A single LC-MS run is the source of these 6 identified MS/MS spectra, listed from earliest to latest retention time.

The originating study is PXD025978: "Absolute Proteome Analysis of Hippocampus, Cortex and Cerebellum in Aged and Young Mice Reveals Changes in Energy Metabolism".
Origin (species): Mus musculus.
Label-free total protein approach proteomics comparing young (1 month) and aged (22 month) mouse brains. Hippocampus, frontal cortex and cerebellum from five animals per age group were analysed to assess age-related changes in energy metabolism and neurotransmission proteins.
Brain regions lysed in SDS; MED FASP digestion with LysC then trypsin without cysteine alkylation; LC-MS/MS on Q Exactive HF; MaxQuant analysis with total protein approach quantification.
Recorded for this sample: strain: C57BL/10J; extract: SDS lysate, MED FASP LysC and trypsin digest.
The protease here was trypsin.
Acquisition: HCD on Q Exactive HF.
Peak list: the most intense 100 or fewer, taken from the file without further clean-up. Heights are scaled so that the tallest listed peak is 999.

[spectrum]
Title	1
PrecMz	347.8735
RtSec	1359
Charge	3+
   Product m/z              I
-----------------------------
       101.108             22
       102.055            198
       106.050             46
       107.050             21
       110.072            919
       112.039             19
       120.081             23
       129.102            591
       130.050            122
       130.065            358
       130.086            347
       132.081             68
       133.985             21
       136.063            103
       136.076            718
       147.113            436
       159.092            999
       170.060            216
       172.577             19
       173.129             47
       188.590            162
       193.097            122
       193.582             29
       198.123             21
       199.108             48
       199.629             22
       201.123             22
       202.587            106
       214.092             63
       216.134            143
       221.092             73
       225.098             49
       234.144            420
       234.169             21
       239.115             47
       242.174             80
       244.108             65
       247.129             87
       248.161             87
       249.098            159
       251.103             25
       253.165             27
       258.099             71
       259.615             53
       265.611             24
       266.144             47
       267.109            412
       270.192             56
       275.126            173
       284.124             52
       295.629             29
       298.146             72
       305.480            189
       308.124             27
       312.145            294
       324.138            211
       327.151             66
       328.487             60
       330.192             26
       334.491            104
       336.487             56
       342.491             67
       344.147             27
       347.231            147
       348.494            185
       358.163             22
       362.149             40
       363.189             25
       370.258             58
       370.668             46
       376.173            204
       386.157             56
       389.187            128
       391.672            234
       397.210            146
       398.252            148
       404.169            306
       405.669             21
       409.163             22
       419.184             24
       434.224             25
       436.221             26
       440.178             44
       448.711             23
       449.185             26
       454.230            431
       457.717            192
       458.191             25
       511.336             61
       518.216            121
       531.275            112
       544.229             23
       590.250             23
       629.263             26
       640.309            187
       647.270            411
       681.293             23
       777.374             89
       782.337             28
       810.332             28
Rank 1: IRQLPADTK
ID confidence: 90%
Formula: C45H80N14O14
Matched intensity: 16%
Backbone bonds with an ion: 7 of 8
Fragment matches:
y1+: 147.113
y2+: 248.161
y3+: 363.189
y4+: 434.224
y5+: 531.275
y5++: 266.144
b2+: 270.192
b3+: 398.252
b3++: 199.629
b4+: 511.336
y1-H2O+: 129.102
y1-NH3+: 130.086
b2-NH3+: 253.165
a3+: 370.258
imm(K): 101.108

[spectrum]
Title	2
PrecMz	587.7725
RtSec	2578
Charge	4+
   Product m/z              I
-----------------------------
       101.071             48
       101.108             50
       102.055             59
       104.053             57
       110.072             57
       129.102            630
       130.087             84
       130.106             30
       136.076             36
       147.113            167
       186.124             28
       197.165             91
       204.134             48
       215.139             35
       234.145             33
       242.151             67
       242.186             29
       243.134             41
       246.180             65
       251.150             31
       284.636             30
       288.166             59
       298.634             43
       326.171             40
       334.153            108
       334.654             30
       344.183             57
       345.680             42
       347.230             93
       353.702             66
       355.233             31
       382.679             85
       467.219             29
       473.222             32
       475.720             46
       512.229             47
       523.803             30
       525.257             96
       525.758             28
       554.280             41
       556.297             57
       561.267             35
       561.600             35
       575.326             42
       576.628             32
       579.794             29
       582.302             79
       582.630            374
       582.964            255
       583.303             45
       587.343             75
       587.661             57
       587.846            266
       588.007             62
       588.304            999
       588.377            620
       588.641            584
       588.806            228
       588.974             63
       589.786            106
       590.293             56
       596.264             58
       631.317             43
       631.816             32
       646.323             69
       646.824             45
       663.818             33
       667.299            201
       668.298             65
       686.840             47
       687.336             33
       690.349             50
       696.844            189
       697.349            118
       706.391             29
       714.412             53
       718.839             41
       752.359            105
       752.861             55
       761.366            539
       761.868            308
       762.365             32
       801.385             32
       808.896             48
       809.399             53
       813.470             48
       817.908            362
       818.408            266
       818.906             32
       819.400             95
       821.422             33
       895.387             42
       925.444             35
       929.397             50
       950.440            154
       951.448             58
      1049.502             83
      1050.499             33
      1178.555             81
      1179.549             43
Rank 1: (+42.01)-MRHEAPMQM(+15.99)ASAQDARFGQK
ID confidence: 98%
Formula: C96H154N32O31S3
Matched intensity: 21%
Backbone bonds with an ion: 10 of 19
Fragment matches:
y1+: 147.113
y6+: 706.391
y6++: 353.702
y7+: 821.422
y10++: 554.280
y15+++: 561.267
b3+: 467.219
b4+: 596.264
b4++: 298.634
b5+: 667.299
b5++: 334.153
b6++: 382.679
b7+: 895.387
b8++: 512.229
y1-H2O+: 129.102
y1-NH3+: 130.087
y13-NH3++: 718.839
imm(Q): 101.071
imm(K): 101.108
imm(E): 102.055
imm(M): 104.053
imm(H): 110.072
y1-H2O+ isotope: 130.106
b5++ isotope: 334.654
y15+++ isotope: 561.600
b5+ isotope: 668.298

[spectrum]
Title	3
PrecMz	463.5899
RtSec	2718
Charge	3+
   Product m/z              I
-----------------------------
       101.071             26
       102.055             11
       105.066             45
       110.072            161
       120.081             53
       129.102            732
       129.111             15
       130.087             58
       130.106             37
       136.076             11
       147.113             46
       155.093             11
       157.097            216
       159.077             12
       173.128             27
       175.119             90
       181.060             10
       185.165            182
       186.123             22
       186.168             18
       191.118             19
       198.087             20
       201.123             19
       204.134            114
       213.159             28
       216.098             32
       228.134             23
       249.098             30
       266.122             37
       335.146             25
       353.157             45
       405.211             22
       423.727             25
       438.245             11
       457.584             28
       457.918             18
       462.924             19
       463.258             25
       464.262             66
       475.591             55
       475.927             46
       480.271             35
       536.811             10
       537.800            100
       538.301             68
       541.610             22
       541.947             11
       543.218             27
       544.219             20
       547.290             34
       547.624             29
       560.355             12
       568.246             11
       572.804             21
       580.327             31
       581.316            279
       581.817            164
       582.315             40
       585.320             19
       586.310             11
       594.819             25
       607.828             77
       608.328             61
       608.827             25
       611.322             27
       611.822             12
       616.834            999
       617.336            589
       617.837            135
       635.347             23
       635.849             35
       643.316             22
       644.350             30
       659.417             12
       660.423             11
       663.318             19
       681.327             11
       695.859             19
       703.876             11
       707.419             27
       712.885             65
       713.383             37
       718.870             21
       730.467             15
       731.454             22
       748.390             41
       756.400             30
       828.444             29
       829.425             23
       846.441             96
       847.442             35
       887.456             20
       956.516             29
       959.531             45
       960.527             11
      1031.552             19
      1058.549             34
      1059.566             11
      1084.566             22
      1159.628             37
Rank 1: GVASGLRETITER
ID confidence: 99%
Formula: C57H101N19O21
Matched intensity: 62%
Backbone bonds with an ion: 6 of 12
Fragment matches:
y1+: 175.119
y3+: 405.211
y6+: 748.390
y9++: 537.800
y10++: 581.316
y11++: 616.834
b2+: 157.097
b3+: 228.134
b12++: 607.828
y7-NH3+: 887.456
y10-NH3++: 572.804
a2+: 129.102
prec-H2O+++: 457.584
AS internal: 159.077
ASG-H2O internal: 198.087
ASG internal: 216.098
imm(E): 102.055
a2+ isotope: 130.106
prec-H2O+++ isotope: 457.918
y9++ isotope: 538.301
y10++ isotope: 581.817
y10++ 2nd isotope: 582.315
b12++ isotope: 608.328
b12++ 2nd isotope: 608.827
y11++ isotope: 617.336
y11++ 2nd isotope: 617.837

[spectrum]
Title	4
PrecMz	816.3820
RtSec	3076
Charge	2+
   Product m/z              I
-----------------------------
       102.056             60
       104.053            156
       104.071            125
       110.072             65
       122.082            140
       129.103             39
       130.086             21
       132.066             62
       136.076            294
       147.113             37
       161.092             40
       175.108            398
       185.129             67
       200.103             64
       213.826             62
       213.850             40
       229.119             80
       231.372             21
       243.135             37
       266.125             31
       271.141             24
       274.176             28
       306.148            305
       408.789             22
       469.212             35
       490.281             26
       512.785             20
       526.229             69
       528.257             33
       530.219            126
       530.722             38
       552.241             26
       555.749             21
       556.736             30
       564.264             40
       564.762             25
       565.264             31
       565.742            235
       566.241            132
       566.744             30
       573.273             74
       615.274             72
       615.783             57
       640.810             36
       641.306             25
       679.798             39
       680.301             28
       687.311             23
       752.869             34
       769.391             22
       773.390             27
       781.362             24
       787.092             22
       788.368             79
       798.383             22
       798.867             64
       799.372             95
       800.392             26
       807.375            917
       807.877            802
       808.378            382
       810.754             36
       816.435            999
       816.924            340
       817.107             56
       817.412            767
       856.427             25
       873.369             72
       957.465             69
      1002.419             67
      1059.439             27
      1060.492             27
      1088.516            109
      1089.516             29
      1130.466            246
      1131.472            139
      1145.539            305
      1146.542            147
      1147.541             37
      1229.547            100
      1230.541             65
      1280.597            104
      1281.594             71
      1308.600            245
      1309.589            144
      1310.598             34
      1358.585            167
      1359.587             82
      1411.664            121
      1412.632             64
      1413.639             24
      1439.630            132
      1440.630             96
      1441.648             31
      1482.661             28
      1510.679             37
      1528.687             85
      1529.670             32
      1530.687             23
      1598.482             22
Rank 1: ANRADSEEEGAVELAA
ID confidence: 99%
Formula: C65H106N20O29
Matched intensity: 35%
Backbone bonds with an ion: 9 of 15
Fragment matches:
y2+: 161.092
y3+: 274.176
b5+: 528.257
b6+: 615.274
b8+: 873.369
b9+: 1002.419
b10+: 1059.439
b10++: 530.219
b11+: 1130.466
b11++: 565.742
b12+: 1229.547
b13+: 1358.585
b13++: 679.798
b11-H2O++: 556.736
prec-H2O++: 807.375
imm(E): 102.056
b10++ isotope: 530.722
b11++ isotope: 566.241
b11++ 2nd isotope: 566.744
b13++ isotope: 680.301
prec-H2O++ isotope: 807.877
prec-H2O++ 2nd isotope: 808.378
b11+ isotope: 1131.472
b12+ isotope: 1230.541
b13+ isotope: 1359.587

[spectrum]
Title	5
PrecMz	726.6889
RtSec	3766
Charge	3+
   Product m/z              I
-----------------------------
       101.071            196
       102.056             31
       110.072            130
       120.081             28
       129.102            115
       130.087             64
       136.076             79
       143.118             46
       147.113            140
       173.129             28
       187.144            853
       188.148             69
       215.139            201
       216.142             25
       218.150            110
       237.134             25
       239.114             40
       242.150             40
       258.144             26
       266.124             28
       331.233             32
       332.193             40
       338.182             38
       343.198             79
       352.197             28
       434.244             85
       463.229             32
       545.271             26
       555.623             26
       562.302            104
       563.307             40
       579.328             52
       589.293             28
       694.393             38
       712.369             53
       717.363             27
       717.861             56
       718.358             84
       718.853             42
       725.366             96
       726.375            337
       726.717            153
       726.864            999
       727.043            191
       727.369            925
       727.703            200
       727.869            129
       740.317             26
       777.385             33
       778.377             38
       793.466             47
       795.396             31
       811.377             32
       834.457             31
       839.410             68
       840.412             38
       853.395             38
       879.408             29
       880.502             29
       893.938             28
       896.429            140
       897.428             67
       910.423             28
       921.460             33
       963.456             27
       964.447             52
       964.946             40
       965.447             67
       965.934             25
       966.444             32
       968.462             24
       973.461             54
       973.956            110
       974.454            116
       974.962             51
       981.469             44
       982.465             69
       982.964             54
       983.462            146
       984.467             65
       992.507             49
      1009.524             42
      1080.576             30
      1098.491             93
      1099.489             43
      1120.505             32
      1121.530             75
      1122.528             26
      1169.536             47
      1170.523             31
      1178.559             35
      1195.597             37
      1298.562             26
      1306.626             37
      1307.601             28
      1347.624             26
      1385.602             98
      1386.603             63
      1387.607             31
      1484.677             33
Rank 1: TLQITHVSEADSGNYQCIAK
ID confidence: 99%
Formula: C92H148N26O33S
Matched intensity: 49%
Backbone bonds with an ion: 15 of 19
Fragment matches:
y1+: 147.113
y2+: 218.150
y3+: 331.233
y4+: 434.244
y5+: 562.302
y7+: 839.410
y8+: 896.429
y9+: 983.462
y10+: 1098.491
y11+: 1169.536
y12+: 1298.562
y13+: 1385.602
y14+: 1484.677
y18++: 982.465
b2+: 215.139
b3+: 343.198
b6+: 694.393
b9+: 1009.524
b10+: 1080.576
b11+: 1195.597
y1-H2O+: 129.102
y1-NH3+: 130.087
y5-NH3+: 545.271
y8-NH3+: 879.408
y9-H2O+: 965.447
y18-H2O++: 973.461
y18-NH3++: 973.956
b9-NH3+: 992.507
b11-NH3+: 1178.559
b11-H2O++: 589.293
a2+: 187.144
HV internal: 237.134
TH internal: 239.114
LQ internal: 242.150
THV internal: 338.182
ITH internal: 352.197
imm(Q): 101.071
imm(E): 102.056
imm(H): 110.072
imm(Y): 136.076
a2+ isotope: 188.148
b2+ isotope: 216.142
y5+ isotope: 563.307
y7+ isotope: 840.412
y8+ isotope: 897.428
y9-H2O+ isotope: 966.444
y18-NH3++ isotope: 974.454
y18-NH3++ 2nd isotope: 974.962
y18++ isotope: 982.964
y9+ isotope: 984.467
y10+ isotope: 1099.489
y13+ isotope: 1386.603
y13+ 2nd isotope: 1387.607

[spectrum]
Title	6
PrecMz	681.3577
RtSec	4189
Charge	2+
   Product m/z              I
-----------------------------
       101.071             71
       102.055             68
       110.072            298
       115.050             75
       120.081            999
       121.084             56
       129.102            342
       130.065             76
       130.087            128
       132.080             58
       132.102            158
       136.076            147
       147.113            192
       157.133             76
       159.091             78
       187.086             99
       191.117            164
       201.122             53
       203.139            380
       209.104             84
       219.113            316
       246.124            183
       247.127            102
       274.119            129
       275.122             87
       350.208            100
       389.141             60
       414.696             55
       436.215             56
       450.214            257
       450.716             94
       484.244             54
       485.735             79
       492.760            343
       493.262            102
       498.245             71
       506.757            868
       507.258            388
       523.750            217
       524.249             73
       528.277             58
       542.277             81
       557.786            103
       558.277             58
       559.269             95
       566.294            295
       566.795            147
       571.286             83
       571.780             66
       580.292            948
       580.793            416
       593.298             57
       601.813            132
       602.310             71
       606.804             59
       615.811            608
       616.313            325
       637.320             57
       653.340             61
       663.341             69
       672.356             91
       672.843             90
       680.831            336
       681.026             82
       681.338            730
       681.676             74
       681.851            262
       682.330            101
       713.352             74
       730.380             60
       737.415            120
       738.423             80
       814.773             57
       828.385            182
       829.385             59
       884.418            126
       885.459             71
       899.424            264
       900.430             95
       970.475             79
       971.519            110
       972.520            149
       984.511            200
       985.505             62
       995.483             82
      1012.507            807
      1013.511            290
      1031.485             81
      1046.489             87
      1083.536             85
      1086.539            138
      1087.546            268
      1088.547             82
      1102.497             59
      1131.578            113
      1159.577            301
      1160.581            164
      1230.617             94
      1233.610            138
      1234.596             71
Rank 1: KPERSDDALFAL
ID confidence: 99%
Formula: C60H96N16O20
Matched intensity: 55%
Backbone bonds with an ion: 7 of 11
Fragment matches:
y1+: 132.102
y2+: 203.139
y3+: 350.208
y11+: 1233.610
b6+: 713.352
b7+: 828.385
b7++: 414.696
b8+: 899.424
b8++: 450.214
b9+: 1012.507
b9++: 506.757
b10+: 1159.577
b10++: 580.292
b11+: 1230.617
b11++: 615.811
b9-NH3+: 995.483
b9-NH3++: 498.245
b10-H2O++: 571.286
b10-NH3++: 571.780
b11-H2O++: 606.804
a9+: 984.511
a10+: 1131.578
prec-H2O++: 672.356
prec-NH3++: 672.843
FA-CO internal: 191.117
FA internal: 219.113
imm(E): 102.055
imm(F): 120.081
imm(F) isotope: 121.084
b8++ isotope: 450.716
b9++ isotope: 507.258
b10++ isotope: 580.793
b11++ isotope: 616.313
b7+ isotope: 829.385
b8+ isotope: 900.430
b9+ isotope: 1013.511
b10+ isotope: 1160.581